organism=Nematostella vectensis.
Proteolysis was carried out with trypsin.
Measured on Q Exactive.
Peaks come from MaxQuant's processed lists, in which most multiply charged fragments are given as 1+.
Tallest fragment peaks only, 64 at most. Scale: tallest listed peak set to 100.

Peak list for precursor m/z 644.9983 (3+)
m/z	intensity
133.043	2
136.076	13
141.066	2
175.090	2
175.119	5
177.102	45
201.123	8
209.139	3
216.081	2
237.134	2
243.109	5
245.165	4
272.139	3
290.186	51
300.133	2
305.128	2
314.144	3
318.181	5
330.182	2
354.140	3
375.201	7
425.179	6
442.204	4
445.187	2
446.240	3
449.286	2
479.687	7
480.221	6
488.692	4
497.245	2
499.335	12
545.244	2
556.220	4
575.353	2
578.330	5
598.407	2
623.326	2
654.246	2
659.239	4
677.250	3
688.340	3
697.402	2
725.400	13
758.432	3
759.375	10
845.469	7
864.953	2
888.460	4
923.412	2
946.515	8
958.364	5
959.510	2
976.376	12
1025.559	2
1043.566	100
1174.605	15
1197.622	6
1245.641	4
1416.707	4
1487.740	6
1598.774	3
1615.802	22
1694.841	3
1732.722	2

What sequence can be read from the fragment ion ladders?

Neutral precursor mass: 1931.973 Da, from m/z 644.9983 at charge 3+.

With water plus a proton (19.018) as the starting point, the y ladder from the C-terminus reads:
y1 175.119: +156.101 = R
y? 499.335: +324.216 = a gap, not read here
y? 598.407: +99.072 = V
y? 758.432: +160.025 = C(+57.02)
y? 845.469: +87.037 = S
y? 946.515: +101.046 = T
y? 1043.566: +97.051 = P
y? 1174.605: +131.039 = M
y? 1245.641: +71.036 = A
y? 1416.707: +171.066 = a gap that could be G + N
y? 1487.740: +71.033 = A
y? 1615.802: +128.062 = a gap that could be Q, or A + G
From: last y ion; to: whole peptide (MH+); difference: 317.18 = a gap, not read here

From a start of one proton (1.007), the b ions read from the N-terminal end:
b? 318.181: +317.174 = a gap, not read here
b? 375.201: +57.020 = G
b? 446.240: +71.039 = A
b? 688.340: +242.100 = a gap that could be N + Q
b? 759.375: +71.035 = A

These steps get as far as {317.174}GAA{171.066}AMPTSC[+57.0215]V{324.216}R, leaving the gaps open.

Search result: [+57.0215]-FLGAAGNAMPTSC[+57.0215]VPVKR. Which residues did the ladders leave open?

317.174: [+57.0215]-FL, 317.174 by calculation
171.066: GN, 171.064 by calculation
324.216: PVK, 324.216 by calculation
Its calculated mass is 1931.971 Da, and the precursor gives 1931.973.

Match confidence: probable, 85%
Assignments:
y9	1043.566
a2	290.186
a1	177.102
y16	1615.802
y10	1174.605
y4	499.335
b8	759.375
y8	946.515
b3	375.201
y7	845.469
y14	1487.740
b2	318.181
y1	175.119
internal AGN	243.109
y13	1416.707
y11	1245.641
b7	688.340
y16-NH3	1598.774
b4	446.240
internal AAGN	314.144
y6	758.432
y17^2	864.953
y9-H2O	1025.559
y11^2	623.326
C(cam) immonium	133.043
y5	598.407